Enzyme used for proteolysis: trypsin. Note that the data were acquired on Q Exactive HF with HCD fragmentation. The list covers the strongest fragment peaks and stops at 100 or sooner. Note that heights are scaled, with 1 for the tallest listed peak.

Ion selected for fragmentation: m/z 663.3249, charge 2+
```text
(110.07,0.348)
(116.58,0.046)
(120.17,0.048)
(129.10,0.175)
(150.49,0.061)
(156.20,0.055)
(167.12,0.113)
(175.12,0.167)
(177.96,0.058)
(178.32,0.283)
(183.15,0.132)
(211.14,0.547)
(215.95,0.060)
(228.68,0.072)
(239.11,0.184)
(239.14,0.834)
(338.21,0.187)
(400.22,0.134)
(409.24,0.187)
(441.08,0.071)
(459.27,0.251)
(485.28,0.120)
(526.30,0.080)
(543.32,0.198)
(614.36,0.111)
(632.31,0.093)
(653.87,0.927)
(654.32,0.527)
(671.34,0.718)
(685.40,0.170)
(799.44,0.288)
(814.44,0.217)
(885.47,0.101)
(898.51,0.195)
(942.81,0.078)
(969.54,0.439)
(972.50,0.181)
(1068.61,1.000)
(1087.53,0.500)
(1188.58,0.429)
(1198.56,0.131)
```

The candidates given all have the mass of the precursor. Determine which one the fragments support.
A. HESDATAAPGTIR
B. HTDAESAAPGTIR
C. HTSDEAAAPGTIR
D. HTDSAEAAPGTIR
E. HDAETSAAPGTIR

D: HTDSAEAAPGTIR.

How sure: confident
Assignments:
  175.12 y1 +R
  543.32 y5
  614.36 y6 +A
  685.40 y7 +A
  814.44 y8 +E
  885.47 y9 +A
  972.50 y10 +S
  1087.53 y11 +D
  1188.58 y12 +T
  239.11 b2 +HT
  526.30 y5-NH3
  654.32 p-H2O++
  110.07 imm(H)